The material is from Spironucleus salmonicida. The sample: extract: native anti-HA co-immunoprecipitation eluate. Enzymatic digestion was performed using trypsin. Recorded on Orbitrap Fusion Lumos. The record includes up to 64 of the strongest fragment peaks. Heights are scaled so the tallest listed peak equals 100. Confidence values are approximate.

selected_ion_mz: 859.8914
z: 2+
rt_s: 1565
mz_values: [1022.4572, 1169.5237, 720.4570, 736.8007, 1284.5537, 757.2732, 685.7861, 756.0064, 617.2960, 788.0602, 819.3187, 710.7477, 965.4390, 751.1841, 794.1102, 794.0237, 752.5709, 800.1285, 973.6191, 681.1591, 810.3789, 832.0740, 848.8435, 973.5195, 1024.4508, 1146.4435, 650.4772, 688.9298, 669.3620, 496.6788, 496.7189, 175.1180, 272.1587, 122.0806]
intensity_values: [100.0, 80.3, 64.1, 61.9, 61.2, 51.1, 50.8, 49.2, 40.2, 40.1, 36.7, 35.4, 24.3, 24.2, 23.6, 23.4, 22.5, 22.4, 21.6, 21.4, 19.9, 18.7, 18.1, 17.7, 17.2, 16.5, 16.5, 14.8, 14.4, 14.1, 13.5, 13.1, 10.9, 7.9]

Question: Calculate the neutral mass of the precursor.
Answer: Subtract 1.00728 from the m/z and multiply the result by 2: 1717.768 Da.

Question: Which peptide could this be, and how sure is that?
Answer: TGIYDFGANYAQQDR (confidence 0.99)

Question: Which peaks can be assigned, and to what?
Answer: 175.1180 y1, 272.1587 b3, 617.2960 y5, 965.4390 y8, 1022.4572 y9, 1169.5237 y10, 1284.5537 y11

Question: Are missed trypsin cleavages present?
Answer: No site was missed.

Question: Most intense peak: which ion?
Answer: The ion observed at m/z 1022.4572 is y9. It represents the last 9 residues (GANYAQQDR), charge 1+.